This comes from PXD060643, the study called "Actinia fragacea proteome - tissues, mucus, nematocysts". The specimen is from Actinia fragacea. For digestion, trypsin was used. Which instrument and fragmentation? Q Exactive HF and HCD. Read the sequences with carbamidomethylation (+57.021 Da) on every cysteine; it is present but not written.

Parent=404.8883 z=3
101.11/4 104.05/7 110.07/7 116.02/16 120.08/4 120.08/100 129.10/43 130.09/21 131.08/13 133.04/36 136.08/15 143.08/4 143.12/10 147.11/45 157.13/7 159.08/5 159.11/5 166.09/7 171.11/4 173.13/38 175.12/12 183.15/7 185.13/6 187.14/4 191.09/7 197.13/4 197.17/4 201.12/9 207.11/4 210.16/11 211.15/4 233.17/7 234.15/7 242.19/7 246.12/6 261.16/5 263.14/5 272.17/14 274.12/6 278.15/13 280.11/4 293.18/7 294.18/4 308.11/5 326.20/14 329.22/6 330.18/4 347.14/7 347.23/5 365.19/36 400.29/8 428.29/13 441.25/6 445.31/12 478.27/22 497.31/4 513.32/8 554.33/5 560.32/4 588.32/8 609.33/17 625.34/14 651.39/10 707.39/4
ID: KISVCFLSMK
Assignment confidence: 99%
PTMs: only the fixed ones
Mass error: +2.0 ppm
Explained intensity: 52%
Bond coverage: 8 of 9
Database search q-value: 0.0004
Source protein: Lethal(2) giant larvae protein homolog 1-like isoform X1 (LOC116296285, A0A6P8I5D4)
Order taken from the database: K1-I2
Peak annotations: 101.11 is a1, 104.05 is immonium M, 120.08 is immonium F, 129.10 is y1-18, 130.09 is y1-17, 133.04 is immonium C(cam), 147.11 is y1, 242.19 is b2, 278.15 is y2, 329.22 is b3, 347.14 is int. SVC, 365.19 is y3, 400.29 is a4, 428.29 is b4, 478.27 is y4, 560.32 is a5, 588.32 is b5, 625.34 is y5